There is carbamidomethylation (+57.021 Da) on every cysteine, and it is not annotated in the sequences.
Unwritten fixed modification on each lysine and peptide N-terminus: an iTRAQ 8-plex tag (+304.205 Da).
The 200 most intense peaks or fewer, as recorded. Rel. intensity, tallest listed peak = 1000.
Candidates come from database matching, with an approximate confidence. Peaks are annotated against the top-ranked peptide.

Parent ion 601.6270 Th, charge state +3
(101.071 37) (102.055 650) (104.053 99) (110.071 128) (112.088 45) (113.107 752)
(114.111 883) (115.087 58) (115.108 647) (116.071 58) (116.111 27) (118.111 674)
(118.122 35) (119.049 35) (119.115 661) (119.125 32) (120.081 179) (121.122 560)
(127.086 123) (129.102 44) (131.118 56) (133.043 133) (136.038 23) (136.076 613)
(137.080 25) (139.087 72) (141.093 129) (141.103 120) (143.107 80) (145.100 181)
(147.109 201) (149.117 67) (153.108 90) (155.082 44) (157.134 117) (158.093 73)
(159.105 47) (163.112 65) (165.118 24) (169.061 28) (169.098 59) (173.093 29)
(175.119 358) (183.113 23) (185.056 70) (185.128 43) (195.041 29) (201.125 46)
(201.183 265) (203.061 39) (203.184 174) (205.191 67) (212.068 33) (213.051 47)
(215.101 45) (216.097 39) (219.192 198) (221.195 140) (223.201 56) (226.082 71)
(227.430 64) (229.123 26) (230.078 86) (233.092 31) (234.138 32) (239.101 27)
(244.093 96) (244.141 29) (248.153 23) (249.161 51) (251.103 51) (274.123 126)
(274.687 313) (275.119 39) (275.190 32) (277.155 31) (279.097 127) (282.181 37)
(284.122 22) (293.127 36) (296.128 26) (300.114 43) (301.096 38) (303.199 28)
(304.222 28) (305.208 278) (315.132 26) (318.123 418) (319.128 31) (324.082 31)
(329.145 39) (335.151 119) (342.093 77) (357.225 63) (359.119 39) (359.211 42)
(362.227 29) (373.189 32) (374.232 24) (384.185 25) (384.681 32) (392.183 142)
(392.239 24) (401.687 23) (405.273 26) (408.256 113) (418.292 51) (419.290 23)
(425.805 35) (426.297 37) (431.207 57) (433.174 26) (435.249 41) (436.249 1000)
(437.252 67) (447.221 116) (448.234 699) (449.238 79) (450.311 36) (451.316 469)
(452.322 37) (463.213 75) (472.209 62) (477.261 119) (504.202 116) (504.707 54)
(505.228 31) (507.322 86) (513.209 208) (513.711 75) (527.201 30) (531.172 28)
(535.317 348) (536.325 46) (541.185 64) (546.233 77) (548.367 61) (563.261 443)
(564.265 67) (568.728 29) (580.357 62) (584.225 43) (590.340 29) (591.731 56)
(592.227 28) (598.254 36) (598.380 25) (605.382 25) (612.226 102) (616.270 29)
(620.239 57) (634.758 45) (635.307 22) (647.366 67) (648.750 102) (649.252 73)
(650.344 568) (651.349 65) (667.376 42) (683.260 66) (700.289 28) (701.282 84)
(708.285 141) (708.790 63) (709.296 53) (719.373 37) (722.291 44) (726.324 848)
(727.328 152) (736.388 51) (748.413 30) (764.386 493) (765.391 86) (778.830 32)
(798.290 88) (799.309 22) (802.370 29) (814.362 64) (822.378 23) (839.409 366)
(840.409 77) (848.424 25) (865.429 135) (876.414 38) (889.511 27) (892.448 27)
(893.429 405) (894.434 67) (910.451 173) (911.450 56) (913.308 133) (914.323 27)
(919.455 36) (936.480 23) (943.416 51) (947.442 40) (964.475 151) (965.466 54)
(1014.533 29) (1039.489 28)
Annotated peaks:
175.119 → y1
839.409 → y7
910.451 → y8
1039.489 → y9
362.227 → b1
764.386 → b5
893.429 → b6
964.475 → b7
158.093 → y1-NH3
244.141 → y2-H2O
373.189 → y3-H2O
822.378 → y7-NH3
892.448 → y8-H2O
447.221 → y8-NH3++
936.480 → a7
102.055 → immonium E
104.053 → immonium M
112.088 → immonium R-NH3
113.107 → reporter
114.111 → reporter
115.108 → reporter
116.111 → reporter
118.111 → reporter
118.122 → reporter
119.115 → reporter
121.122 → reporter
765.391 → b5 isotope
840.409 → y7 isotope
894.434 → b6 isotope
911.450 → y8 isotope
Sequence: GM[Oxidation]PTGEAMVAFESR (highly likely, 90%)
PTMs: oxidation on M2 | Molecular formula: C69[13C]7H123N20[15N]O25S2 | Calculated mass: 1801.8646 Da | Matched intensity: 33% | Bonds covered: 5 of 13 | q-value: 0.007 | Order not shown by the fragments: M2-G5, M8-S13

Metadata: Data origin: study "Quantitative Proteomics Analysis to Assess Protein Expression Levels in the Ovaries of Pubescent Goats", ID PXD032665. Organism of origin: Capra hircus. Recorded for this sample: strain: Anhui white goat; material: ovary; itraq mix: prepubertal and pubertal ovaries. The sample was digested using trypsin. The instrument used was Q Exactive HF.